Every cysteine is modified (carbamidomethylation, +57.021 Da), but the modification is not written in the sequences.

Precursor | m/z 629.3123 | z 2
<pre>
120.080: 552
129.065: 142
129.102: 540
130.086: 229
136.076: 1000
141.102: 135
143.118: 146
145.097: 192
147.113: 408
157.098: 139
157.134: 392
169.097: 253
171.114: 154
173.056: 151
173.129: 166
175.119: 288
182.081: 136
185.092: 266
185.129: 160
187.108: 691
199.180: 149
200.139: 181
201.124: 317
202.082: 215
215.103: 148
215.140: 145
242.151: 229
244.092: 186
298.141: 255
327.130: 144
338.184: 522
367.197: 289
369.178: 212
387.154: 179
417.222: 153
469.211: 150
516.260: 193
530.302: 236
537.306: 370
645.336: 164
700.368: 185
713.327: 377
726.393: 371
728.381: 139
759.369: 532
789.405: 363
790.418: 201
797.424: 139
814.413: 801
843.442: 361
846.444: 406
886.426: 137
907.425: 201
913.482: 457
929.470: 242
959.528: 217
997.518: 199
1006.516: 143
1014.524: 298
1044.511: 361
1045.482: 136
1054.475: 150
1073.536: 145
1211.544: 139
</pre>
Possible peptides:
#1 GDATVNYGLGYK (0.99)
Chemical formula: C56H84N14O19 | Theoretical neutral mass: 1256.6037 Da | Intensity explained: 29% | Backbone bonds with an ion: 8 of 11 | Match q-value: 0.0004 | Order not fixed by the main ion series: G1-D2, G8-L9, G10-Y11
Annotated peaks: 136.076 = imm(Y), 814.413 = y7, 129.102 = y1-H2O, 913.482 = y8, 147.113 = y1, 537.306 = y5, 1014.524 = y9, 367.197 = y3, 130.086 = y1-NH3, 244.092 = b3, 700.368 = y6, 173.056 = b2, 327.130 = b4-H2O

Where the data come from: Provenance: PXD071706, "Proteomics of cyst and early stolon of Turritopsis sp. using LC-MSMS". Experimental condition: organism: Turritopsis sp; material: early stolon; treatment: mechanical injury. The proteins were cleaved with trypsin. Instrument: LTQ Orbitrap, HCD.